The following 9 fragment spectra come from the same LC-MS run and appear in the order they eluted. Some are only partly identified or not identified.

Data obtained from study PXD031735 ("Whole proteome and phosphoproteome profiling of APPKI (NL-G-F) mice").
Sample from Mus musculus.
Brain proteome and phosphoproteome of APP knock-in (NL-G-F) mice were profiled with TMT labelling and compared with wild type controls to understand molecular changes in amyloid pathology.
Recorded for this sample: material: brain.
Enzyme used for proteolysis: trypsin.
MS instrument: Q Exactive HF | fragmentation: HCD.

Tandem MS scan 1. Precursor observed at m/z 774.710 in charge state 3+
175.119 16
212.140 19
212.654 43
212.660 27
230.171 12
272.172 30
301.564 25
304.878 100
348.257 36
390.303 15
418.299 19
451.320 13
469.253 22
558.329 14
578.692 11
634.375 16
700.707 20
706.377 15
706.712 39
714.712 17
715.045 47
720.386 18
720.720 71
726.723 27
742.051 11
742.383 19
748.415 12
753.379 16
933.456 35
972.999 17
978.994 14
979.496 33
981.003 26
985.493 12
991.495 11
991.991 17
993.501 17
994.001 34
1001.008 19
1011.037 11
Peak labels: y1 = 175.119, y2 = 272.172, a1 = 390.303, b1 = 418.299, y4-CH4SO = 469.253, b3 = 634.375, b4 = 748.415, b10-NH3^2+ = 753.379, y8-CH4SO = 933.456
Sequences that fit:
1. (+304.21)-ISENPRRS(+79.97)PTHEM(+15.99)NPR picked at isotope +1, 0.55
2. (+304.21)-ISENPRRSPT(+79.97)HEM(+15.99)NPR picked at isotope +1, 0.20
Localization is not certain.

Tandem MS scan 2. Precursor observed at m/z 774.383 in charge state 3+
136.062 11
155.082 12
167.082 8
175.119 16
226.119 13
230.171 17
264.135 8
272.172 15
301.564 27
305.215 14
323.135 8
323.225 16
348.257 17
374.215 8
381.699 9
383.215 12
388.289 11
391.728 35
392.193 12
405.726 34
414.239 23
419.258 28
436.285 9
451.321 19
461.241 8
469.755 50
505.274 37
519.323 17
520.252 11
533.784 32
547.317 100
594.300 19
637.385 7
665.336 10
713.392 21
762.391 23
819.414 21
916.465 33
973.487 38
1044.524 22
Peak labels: internal GP = 155.082, y1 = 175.119, internal QP = 226.119, tag ion = 305.215, y4 = 374.215, y8^2+ = 381.699, b1 = 419.258, a2 = 519.323, y5-NH3 = 520.252, b2 = 547.317, y6 = 594.300, y7 = 665.336, b4-H3PO4 = 713.392, y8 = 762.391, y9 = 819.414, y10 = 916.465, y11 = 973.487, y12 = 1044.524
Sequences that fit:
1. (+304.21)-NQPS(+79.97)PQAGLAGPGPAGYGAAR, 0.99

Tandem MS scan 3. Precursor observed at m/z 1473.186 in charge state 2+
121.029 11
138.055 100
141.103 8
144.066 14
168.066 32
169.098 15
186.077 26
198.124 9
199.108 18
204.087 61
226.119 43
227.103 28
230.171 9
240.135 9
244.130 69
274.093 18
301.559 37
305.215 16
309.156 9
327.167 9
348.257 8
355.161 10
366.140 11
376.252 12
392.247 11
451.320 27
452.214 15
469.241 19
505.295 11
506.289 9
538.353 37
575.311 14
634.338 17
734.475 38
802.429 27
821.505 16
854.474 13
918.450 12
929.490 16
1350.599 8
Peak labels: tag ion = 305.215, b1 = 392.247, y1 = 451.320, b2 = 506.289, y2 = 538.353, b3-H3PO4 = 575.311, y4 = 734.475, y5 = 821.505, b6-H3PO4 = 918.450, b10-H3PO4 = 1350.599
Sequences that fit:
1. (+304.21)-SNS(+79.97)LDDSTEDVQSM(+15.99)DVSPVSK(+304.21) picked at isotope +1, 0.85

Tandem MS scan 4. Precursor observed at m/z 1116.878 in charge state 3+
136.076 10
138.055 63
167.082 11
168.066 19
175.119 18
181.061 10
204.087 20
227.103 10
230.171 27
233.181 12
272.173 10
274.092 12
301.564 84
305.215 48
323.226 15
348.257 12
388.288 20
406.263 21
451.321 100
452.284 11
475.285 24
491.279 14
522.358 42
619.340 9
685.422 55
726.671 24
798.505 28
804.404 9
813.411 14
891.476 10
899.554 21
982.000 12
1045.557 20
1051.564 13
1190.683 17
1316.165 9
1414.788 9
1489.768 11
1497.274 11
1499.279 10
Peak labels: imm. Y = 136.076, tag ion = 305.215, b1 = 406.263, y1 = 451.321, b2-H3PO4 = 475.285, y2 = 522.358, y3 = 685.422, y4 = 798.505, b13-H3PO4^2+ = 813.411, b6-H3PO4 = 891.476, y5 = 899.554, y8 = 1190.683
Sequences that fit:
1. (+304.21)-TS(+79.97)SESIYSRPGSSIPGS(+79.97)PGHTIYAK(+304.21) picked at isotope +1, 0.45
2. (+304.21)-TSS(+79.97)ESIYSRPGSSIPGS(+79.97)PGHTIYAK(+304.21) picked at isotope +1, 0.20
3. (+304.21)-TSSES(+79.97)IYSRPGSSIPGS(+79.97)PGHTIYAK(+304.21) picked at isotope +1, 0.10
Localization is not certain.

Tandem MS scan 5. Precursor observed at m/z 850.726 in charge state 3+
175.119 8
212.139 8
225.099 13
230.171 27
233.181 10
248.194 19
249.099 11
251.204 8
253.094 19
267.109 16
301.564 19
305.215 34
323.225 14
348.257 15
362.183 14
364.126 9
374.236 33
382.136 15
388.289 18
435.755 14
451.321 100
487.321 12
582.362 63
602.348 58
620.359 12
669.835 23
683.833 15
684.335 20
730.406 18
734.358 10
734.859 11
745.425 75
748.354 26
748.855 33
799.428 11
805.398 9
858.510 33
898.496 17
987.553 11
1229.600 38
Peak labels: internal HE-H2O = 249.099, internal HE = 267.109, tag ion = 305.215, y1 = 451.321, b2-H3PO4 = 487.321, y2 = 582.362, b3-H3PO4 = 602.348, b5-H3PO4 = 730.406, y3 = 745.425, y4 = 858.510, y5 = 987.553
Sequences that fit:
1. (+304.21)-S(+79.97)LDGAS(+79.97)VSENHEIYMK(+304.21) picked at isotope +2, 0.45
2. (+304.21)-S(+79.97)LDGASVS(+79.97)ENHEIYMK(+304.21) picked at isotope +2, 0.35
Localization is not certain.

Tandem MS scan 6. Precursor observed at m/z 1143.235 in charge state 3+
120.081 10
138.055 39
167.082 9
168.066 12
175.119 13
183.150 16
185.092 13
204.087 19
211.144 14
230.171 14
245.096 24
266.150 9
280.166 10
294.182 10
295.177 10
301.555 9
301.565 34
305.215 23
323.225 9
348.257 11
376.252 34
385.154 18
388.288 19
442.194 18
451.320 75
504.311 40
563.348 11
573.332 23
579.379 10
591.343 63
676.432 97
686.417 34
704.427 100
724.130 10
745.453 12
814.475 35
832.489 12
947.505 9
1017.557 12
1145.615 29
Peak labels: imm. F = 120.081, internal PS-H2O = 167.082, internal LP-CO = 183.150, internal PS = 185.092, internal LP = 211.144, internal PM(+15.99) = 245.096, tag ion = 305.215, a1 = 348.257, b1 = 376.252, internal PSEQ = 442.194, y1 = 451.320, b2 = 504.311, a3 = 563.348, b3-H2O = 573.332, y2 = 579.379, b3 = 591.343, y3 = 676.432, b4-H2O = 686.417, b4 = 704.427, y4-H3PO4 = 745.453, y5-H3PO4 = 832.489, b7 = 1017.557, b8 = 1145.615
Sequences that fit:
1. (+304.21)-AQSLPSEQPM(+15.99)GTFSPLTTSDTSS(+79.97)PQK(+304.21) picked at isotope +1, 0.85

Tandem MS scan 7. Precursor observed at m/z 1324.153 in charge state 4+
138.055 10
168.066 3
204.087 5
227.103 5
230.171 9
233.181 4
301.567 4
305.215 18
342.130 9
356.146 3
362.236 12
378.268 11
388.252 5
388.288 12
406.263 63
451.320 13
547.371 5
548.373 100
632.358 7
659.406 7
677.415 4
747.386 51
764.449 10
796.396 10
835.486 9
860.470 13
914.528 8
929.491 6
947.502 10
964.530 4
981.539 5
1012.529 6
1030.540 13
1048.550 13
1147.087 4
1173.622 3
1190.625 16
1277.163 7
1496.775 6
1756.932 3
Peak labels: internal PE = 227.103, tag ion = 305.215, internal PED = 342.130, internal EPE = 356.146, a1 = 378.268, b1 = 406.263, y1 = 451.320, y2 = 548.373, b3 = 632.358, y3-H2O = 659.406, y3 = 677.415, b4 = 747.386, y4 = 764.449, y5 = 835.486, b5 = 860.470, internal PPEGTK[+304.2071] = 914.528, b6-H2O = 929.491, b6 = 947.502, y6 = 964.530, b13^2+ = 981.539, b7-H2O = 1030.540, b7 = 1048.550, y8 = 1190.625, y13 = 1756.932
Sequences that fit:
1. [+304.2071]-TPEDISTPPEGTK[+304.2071]PC[+58.0055]LQT[+79.9663]PVTSERGS[+79.9663]PIVQEPEEASEPK[+304.2071] picked at isotope +2, 0.40
2. [+304.2071]-TPEDISTPPEGTK[+304.2071]PC[+58.0055]LQTPVTS[+79.9663]ERGS[+79.9663]PIVQEPEEASEPK[+304.2071] picked at isotope +2, 0.15
3. [+304.2071]-TPEDISTPPEGTK[+304.2071]PC[+58.0055]LQT[+79.9663]PVTS[+79.9663]ERGSPIVQEPEEASEPK[+304.2071] picked at isotope +2, 0.10
4. [+304.2071]-TPEDISTPPEGTK[+304.2071]PC[+58.0055]LQTPVT[+79.9663]SERGS[+79.9663]PIVQEPEEASEPK[+304.2071] picked at isotope +2, 0.10
Localization is not certain.

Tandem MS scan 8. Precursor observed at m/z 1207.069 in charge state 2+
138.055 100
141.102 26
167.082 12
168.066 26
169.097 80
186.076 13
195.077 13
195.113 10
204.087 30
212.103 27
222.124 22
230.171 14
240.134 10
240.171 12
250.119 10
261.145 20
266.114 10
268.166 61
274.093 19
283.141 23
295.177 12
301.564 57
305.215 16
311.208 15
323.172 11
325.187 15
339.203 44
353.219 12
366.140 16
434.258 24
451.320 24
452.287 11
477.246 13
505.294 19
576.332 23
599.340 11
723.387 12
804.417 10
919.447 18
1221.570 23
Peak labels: y2 = 261.145, tag ion = 305.215, b1 = 434.258, b2 = 505.294, b3 = 576.332, y6 = 599.340, b6 = 804.417, b7 = 919.447, b11 = 1221.570
Sequences that fit:
1. (+304.21)-EAAGGNDSSGATS(+79.97)PINPAVALE picked at isotope +1, 0.85

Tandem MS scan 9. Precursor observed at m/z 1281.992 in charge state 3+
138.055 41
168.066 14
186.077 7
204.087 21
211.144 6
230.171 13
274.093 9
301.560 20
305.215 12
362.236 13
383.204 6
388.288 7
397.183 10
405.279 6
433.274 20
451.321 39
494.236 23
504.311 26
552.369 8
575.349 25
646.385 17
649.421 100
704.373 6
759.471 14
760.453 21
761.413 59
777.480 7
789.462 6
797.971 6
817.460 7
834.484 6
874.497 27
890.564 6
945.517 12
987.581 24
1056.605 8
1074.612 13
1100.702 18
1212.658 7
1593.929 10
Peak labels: internal PL = 211.144, tag ion = 305.215, b1 = 362.236, internal PGGGQ = 397.183, a2 = 405.279, b2 = 433.274, y1 = 451.321, internal PPGGGQ = 494.236, b3 = 504.311, y2 = 552.369, b4 = 575.349, b5 = 646.385, y3 = 649.421, y4-H2O = 759.471, y4-NH3 = 760.453, b6 = 761.413, y4 = 777.480, b7 = 874.497, y5 = 890.564, b8 = 987.581, b9-H2O = 1056.605, b9 = 1074.612, y7 = 1100.702, y13 = 1593.929
Sequences that fit:
1. (+304.21)-GAAAADLLSSS(+79.97)PESQHGGTQPPGGGQPLLQPTK(+304.21) picked at isotope +1, 0.70
2. (+304.21)-GAAAADLLSSSPES(+79.97)QHGGTQPPGGGQPLLQPTK(+304.21) picked at isotope +1, 0.10
3. (+304.21)-GAAAADLLSSSPESQHGGT(+79.97)QPPGGGQPLLQPTK(+304.21) picked at isotope +1, 0.10
4. (+304.21)-GAAAADLLSS(+79.97)SPESQHGGTQPPGGGQPLLQPTK(+304.21) picked at isotope +1, 0.05
Localization is not certain.